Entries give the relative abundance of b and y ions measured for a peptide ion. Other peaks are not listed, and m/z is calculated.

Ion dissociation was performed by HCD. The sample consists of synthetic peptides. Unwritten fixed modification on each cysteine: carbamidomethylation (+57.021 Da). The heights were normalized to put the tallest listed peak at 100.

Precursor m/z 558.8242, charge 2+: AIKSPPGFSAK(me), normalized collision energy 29
  161.128[1.0] = y1
  185.128[12.0] = b2
  313.223[12.0] = b3
  359.200[31.0] = y7^2
  400.255[28.0] = b4
  466.764[56.0] = y9^2
  523.306[5.0] = y10^2
  620.340[15.0] = y6
  717.393[100.0] = y7
  804.425[94.0] = y8
  932.520[26.0] = y9

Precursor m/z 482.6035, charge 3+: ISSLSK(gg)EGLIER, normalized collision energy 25
  175.119[8.0] = y1
  201.123[30.0] = b2
  209.126[2.0] = y3^2
  265.668[2.0] = y4^2
  288.155[5.0] = b3
  304.162[18.0] = y2
  401.239[2.0] = b4
  417.246[37.0] = y3
  430.230[2.0] = b7^2
  479.769[15.0] = y7^2
  488.271[1.0] = b5
  523.285[43.0] = y8^2
  530.330[11.0] = y4
  579.828[22.0] = y9^2
  587.351[55.0] = y5
  623.344[65.0] = y10^2
  666.859[100.0] = y11^2
  716.394[38.0] = y6
  730.409[2.0] = b6
  859.452[2.0] = b7
  916.473[7.0] = b8
  958.532[8.0] = y7
  1029.557[5.0] = b9
  1045.564[21.0] = y8

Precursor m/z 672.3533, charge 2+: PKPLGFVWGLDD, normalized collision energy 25
  134.045[5.0] = y1
  226.155[50.0] = b2
  249.072[55.0] = y2
  362.156[8.0] = y3
  419.177[16.0] = y4
  436.292[8.0] = b4
  463.268[3.0] = b8^2
  491.779[8.0] = b9^2
  493.313[4.0] = b5
  548.321[13.0] = b10^2
  605.257[38.0] = y5
  605.835[100.0] = b11^2
  623.827[2.0] = y11^2
  640.382[26.0] = b6
  704.325[17.0] = y6
  739.450[42.0] = b7
  851.393[2.0] = y7
  908.415[3.0] = y8
  925.529[32.0] = b8
  982.551[19.0] = b9
  1095.635[24.0] = b10
  1118.552[38.0] = y10
  1210.662[2.0] = b11
  1246.647[2.0] = y11